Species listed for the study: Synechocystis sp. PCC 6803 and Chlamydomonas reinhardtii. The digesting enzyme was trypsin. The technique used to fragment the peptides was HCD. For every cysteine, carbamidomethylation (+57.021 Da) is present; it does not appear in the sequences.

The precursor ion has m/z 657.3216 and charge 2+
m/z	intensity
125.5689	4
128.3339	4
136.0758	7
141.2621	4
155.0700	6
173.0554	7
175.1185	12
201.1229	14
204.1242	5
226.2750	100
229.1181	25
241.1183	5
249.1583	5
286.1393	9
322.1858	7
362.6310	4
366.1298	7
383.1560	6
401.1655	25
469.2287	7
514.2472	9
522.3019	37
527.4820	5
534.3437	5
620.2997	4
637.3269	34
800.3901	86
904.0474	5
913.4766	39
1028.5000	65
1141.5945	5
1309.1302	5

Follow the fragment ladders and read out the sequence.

The precursor sits at m/z 657.3216 with charge 2+, so the neutral mass is 1312.629 Da.

y series (read from the C-terminus; start 19.018, water plus a proton):
y1 175.1185: +156.1007 = R
y2 322.1858: +147.0673 = F
y4 522.3019: +200.1161 = a mass that would fit L/I + S, or T + V
y5 637.3269: +115.0250 = D
y6 800.3901: +163.0632 = Y
y7 913.4766: +113.0865 = L/I
y8 1028.5000: +115.0234 = D
y9 1141.5945: +113.0945 = L/I
MH+ exceeds the last y ion by 172.04, corresponding to a mass that would fit D + G

b series, reading in from the N-terminus, initial value a proton (1.007):
b2 173.0554: +172.0481 = a mass that would fit D + G
b3 286.1393: +113.0839 = L/I
b4 401.1655: +115.0262 = D
b5 514.2472: +113.0817 = L/I

Partial sequence: <172.0481>LDLYD<200.1161>FR. L is written for L/I.

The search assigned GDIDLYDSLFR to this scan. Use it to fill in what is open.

172.0481 = GD (calculated 172.048)
200.1161 = SL (calculated 200.116)
Calculated mass 1312.630 Da; observed 1312.629 Da.

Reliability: 99%
Fragment matches: y6 800.3901, y8 1028.5000, y7 913.4766, y4 522.3019, y5 637.3269, internal-DI 229.1181, b4 401.1655, internal-SL 201.1229, y1 175.1185, b3 286.1393, b5 514.2472, imm Y 136.0758, y2 322.1858, internal-YDS 366.1298, b2 173.0554, b4-H2O 383.1560, y9 1141.5945, y5-NH3 620.2997